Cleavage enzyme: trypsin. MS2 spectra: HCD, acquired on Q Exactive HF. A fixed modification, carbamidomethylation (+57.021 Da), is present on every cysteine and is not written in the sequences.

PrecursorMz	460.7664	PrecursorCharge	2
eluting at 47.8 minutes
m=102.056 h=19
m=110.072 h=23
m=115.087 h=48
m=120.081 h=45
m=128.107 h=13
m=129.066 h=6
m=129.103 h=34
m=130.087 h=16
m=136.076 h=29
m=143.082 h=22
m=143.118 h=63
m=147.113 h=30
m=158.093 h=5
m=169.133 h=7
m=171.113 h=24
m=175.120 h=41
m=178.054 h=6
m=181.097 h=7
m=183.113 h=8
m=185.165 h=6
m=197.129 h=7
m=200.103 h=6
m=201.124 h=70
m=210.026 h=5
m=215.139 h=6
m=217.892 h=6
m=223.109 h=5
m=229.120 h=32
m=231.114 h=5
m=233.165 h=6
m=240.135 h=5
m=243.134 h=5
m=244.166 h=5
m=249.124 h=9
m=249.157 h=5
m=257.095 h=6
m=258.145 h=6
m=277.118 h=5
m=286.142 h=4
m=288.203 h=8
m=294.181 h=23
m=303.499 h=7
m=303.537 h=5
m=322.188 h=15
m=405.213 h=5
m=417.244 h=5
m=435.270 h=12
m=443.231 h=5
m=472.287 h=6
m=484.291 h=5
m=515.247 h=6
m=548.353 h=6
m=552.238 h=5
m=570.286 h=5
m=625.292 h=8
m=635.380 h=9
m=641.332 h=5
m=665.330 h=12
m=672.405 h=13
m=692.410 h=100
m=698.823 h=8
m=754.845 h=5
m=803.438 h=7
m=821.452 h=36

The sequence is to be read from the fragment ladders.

Precursor (2+) at m/z 460.7664: neutral mass 919.518 Da.

Take water plus a proton (19.018) as the start and read the y series from the C-terminus:
y1 175.120: +156.102 = R
y2 322.188: +147.068 = F
y3 435.270: +113.082 = L/I
y4 548.353: +113.083 = L/I
y5 635.380: +87.027 = S
y6 692.410: +57.030 = G
y7 821.452: +129.042 = E
Delta (MH+ - last y): 99.07 = V

Starting from a proton (1.007), the b series reads from the N-terminus:
b2 229.120: +228.113 = possibly D + L/I, or E + V, or M + P (order not shown)
b3 286.142: +57.022 = G

Match: VEGSILFR, calculated mass 919.513 Da. The ladders do not distinguish L from I.

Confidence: 0.99
Fragment ions: 102.056 -> imm. E | 120.081 -> imm. F | 158.093 -> y1-NH3 | 175.120 -> y1 | 201.124 -> a2 | 229.120 -> b2 | 258.145 -> a3 | 286.142 -> b3 | 322.188 -> y2 | 435.270 -> y3 | 548.353 -> y4 | 635.380 -> y5 | 692.410 -> y6 | 803.438 -> y7-H2O | 821.452 -> y7